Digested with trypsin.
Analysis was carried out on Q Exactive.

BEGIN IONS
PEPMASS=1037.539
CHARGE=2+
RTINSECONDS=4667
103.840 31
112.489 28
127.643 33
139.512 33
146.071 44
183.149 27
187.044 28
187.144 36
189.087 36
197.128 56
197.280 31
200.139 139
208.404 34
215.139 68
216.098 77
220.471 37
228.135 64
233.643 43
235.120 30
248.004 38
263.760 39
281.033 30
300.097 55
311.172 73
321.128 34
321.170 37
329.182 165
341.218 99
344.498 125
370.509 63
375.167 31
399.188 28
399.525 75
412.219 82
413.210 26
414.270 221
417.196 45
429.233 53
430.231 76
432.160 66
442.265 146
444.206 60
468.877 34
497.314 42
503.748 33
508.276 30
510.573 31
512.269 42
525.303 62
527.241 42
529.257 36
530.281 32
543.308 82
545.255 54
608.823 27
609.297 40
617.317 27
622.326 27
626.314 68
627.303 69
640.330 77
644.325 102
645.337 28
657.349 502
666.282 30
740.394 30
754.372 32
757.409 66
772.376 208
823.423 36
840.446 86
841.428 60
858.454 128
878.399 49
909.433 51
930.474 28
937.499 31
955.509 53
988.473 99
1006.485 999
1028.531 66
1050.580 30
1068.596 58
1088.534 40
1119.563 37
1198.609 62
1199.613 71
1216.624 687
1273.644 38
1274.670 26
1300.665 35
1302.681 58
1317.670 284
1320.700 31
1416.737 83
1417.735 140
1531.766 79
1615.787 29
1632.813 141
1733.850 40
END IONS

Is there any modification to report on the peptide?
Affirmative: deamidation on N13.

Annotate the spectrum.
187.144 -> a2; 197.128 -> b2-H2O; 200.139 -> int(NI-CO); 215.139 -> b2; 216.098 -> int(TN); 228.135 -> int(NI); 235.120 -> int(PH); 311.172 -> b3-H2O; 329.182 -> b3; 341.218 -> y3; 414.270 -> a4; 417.196 -> int(TDVT); 429.233 -> int(ITDV); 430.231 -> int(TNIT); 442.265 -> b4; 444.206 -> int(NITD); 497.314 -> y4; 503.748 -> y9 2+; 525.303 -> b5-H2O; 543.308 -> b5; 640.330 -> b6-H2O; 657.349 -> y6; 757.409 -> b7; 772.376 -> y7; 840.446 -> b8-H2O; 841.428 -> b8-NH3; 858.454 -> b8; 909.433 -> y8; 930.474 -> y17 2+; 937.499 -> b9-H2O; 955.509 -> b9; 1006.485 -> y9; 1028.531 -> precursor-H2O 2+; 1050.580 -> b10-H2O; 1068.596 -> b10; 1119.563 -> y10; 1216.624 -> y11; 1317.670 -> y12; 1416.737 -> y13; 1417.735 -> b13; 1531.766 -> y14; 1615.787 -> y15-NH3; 1632.813 -> y15; 1733.850 -> b16

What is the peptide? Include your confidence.
ITNITDVTPIPHN(+0.98)GCRPPK
Confidence: 99%